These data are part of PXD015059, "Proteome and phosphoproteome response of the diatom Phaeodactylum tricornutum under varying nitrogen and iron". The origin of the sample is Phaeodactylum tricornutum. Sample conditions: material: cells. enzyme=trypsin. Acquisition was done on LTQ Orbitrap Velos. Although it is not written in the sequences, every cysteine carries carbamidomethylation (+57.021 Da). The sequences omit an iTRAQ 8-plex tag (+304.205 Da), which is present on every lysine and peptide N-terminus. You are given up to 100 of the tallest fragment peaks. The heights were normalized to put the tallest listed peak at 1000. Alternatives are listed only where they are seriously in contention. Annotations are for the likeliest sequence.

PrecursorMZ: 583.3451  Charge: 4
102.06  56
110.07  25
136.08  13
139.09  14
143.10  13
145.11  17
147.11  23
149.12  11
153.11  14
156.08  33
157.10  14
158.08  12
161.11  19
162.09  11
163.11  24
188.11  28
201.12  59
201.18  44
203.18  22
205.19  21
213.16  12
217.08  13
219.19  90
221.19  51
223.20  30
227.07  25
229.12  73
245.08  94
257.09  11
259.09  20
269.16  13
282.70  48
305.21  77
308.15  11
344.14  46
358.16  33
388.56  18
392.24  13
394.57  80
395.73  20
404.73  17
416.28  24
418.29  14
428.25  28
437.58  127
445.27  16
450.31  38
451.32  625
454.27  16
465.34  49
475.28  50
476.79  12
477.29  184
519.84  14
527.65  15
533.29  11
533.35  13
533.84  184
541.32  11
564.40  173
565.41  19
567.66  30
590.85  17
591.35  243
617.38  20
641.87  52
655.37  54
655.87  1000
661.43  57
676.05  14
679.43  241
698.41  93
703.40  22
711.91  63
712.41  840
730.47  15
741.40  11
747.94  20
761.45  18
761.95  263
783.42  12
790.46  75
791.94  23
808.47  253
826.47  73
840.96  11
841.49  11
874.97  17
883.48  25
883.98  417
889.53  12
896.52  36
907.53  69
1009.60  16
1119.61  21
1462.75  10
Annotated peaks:
mz,ion
451.32,y1
564.40,y2
282.70,y2++
679.43,y3
808.47,y4
907.53,y5
454.27,y5++
392.24,b1
477.29,b3++
533.84,b4++
591.35,b5++
655.87,b6++
712.41,b7++
761.95,b8++
826.47,b9++
883.98,b10++
790.46,y4-H2O
395.73,y4-H2O++
889.53,y5-H2O
445.27,y5-H2O++
703.40,b7-H2O++
874.97,b10-H2O++
201.12,int. ID-CO
213.16,int. IV
217.08,int. DQ[Deamidated]-CO
229.12,int. ID
245.08,int. DQ[Deamidated]
344.14,int. VED
102.06,imm(E)
305.21,cleaved tag
Peptide: SEKIDQ[Deamidated]IVEDLK
Probability: 0.98
Calculated mass: 2329.3509 Da; Bonds covered: 10 of 11; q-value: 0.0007; Observed mass: 2329.351 Da